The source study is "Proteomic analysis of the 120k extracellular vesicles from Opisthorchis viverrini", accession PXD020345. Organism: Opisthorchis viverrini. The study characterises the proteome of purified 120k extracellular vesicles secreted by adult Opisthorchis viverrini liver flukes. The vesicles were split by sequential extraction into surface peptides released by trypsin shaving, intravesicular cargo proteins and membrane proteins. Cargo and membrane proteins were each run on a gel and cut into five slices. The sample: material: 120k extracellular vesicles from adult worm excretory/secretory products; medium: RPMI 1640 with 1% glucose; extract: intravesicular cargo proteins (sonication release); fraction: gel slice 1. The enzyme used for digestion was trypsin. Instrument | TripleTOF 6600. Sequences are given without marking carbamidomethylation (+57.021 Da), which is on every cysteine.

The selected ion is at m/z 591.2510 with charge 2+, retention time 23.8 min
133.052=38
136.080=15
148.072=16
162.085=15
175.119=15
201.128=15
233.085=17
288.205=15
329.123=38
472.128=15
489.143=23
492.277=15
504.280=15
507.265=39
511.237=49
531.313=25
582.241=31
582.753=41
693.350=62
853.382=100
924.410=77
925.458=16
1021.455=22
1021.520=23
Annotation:
y1	175.12
y4	507.27
y5	693.35
y6	853.38
y7	924.41
y8	1021.46
y8++	511.24
b3	329.12
b4	489.14
parent-H2O++	582.24
parent-NH3++	582.75
Peptide: CPACWANFR
Estimated confidence: 0.99
Other possibilities: none
Mods: only the fixed ones
Elemental formula: C51H72N16O13S2
Error: -2.7 ppm
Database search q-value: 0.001
Stretches of unproven order: A6-F8